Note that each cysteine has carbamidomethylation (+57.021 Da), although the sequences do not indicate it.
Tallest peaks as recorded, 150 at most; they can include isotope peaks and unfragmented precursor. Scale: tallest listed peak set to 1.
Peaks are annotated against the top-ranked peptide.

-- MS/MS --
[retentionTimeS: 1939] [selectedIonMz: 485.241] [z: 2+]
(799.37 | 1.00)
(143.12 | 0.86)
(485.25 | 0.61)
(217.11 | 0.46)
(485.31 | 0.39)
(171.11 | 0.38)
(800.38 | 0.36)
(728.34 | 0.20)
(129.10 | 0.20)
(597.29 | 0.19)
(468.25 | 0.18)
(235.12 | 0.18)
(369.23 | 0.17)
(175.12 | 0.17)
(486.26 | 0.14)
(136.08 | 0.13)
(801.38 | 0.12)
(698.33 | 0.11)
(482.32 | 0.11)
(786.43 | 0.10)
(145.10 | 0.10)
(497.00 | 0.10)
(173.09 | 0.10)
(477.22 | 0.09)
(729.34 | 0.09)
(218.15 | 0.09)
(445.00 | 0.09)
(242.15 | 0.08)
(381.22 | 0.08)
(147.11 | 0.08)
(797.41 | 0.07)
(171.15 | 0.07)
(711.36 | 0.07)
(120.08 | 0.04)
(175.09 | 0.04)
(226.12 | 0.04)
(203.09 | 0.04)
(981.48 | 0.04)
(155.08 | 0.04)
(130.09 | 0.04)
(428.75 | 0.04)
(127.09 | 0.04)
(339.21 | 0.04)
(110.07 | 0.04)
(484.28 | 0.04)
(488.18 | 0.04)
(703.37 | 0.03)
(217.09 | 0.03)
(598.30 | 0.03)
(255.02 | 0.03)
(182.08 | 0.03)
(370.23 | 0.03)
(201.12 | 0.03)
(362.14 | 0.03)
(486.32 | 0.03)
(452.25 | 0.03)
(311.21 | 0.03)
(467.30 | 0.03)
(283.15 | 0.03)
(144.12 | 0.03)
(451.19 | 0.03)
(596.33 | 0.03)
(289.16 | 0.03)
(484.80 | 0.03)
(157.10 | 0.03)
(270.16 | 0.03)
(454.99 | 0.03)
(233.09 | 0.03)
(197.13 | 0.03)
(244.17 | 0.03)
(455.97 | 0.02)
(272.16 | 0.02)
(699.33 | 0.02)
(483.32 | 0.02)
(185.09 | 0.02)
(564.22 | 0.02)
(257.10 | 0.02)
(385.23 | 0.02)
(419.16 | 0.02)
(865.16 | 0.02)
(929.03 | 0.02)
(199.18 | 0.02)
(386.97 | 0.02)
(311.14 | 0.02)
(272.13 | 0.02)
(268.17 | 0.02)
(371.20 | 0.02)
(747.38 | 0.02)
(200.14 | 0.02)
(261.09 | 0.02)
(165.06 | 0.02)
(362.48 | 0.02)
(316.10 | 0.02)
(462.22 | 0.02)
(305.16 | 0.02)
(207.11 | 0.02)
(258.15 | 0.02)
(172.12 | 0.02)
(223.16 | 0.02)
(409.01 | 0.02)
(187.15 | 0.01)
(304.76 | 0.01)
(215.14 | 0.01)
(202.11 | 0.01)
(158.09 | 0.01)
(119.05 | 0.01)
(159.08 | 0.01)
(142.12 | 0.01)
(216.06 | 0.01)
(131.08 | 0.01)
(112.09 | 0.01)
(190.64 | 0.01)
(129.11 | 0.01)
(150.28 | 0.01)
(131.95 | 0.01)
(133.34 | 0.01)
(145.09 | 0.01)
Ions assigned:
m/z 147.11: y(1)
m/z 218.15: y(2)
m/z 381.22: y(3)
m/z 468.25: y(4)
m/z 597.29: y(5)
m/z 728.34: y(6)
m/z 799.37: y(7)
m/z 171.11: b(2)
m/z 242.15: b(3)
m/z 129.10: y(1)-H2O
m/z 130.09: y(1)-NH3
m/z 200.14: y(2)-H2O
m/z 201.12: y(2)-NH3
m/z 143.12: a(2)
m/z 175.09: int(AM-CO)
m/z 203.09: int(AM)
m/z 261.09: int(ME)
m/z 419.16: int(AMES)
m/z 451.19: int(ESYA)
m/z 136.08: Y immonium
m/z 144.12: a(2) isotope
m/z 172.12: b(2) isotope
m/z 598.30: y(5) isotope
m/z 729.34: y(6) isotope
m/z 800.38: y(7) isotope
m/z 801.38: y(7) 2nd isotope
Peptide matches:
1. AVAMESYAK (99%)
Mods: none | Monoisotopic mass: 968.4637 Da | Bond coverage: 7 of 8 | Protein's organism: Homo sapiens | Neutral mass: 968.467 Da | Residues whose order the peaks leave open: A1-V2

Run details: This sample is of Homo sapiens origin. Ions fragmented via HCD.